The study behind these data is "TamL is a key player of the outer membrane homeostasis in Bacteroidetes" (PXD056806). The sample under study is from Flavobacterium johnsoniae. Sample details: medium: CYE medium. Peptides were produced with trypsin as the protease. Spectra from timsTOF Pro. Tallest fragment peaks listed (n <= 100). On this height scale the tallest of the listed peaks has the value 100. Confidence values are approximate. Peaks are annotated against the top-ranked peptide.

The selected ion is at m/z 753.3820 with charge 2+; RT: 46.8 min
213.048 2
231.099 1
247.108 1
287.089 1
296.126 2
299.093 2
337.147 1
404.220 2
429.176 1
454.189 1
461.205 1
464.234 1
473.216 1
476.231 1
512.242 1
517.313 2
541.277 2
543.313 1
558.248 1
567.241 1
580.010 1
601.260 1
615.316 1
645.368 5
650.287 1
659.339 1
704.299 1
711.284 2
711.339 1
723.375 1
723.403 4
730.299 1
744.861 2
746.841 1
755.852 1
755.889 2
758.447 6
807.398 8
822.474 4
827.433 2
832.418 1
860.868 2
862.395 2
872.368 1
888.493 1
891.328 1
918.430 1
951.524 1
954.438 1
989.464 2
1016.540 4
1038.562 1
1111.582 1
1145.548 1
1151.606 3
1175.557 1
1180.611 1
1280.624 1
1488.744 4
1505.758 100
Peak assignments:
* 645.368 = y6
* 758.447 = y7
* 918.430 = b9
Peptide matches:
- YAGQDNVLGKAN[Deamidated]VR [35%]
- LYGSAQNLYTFTK [10%]
More than one peptide fits the precursor and some of the fragments.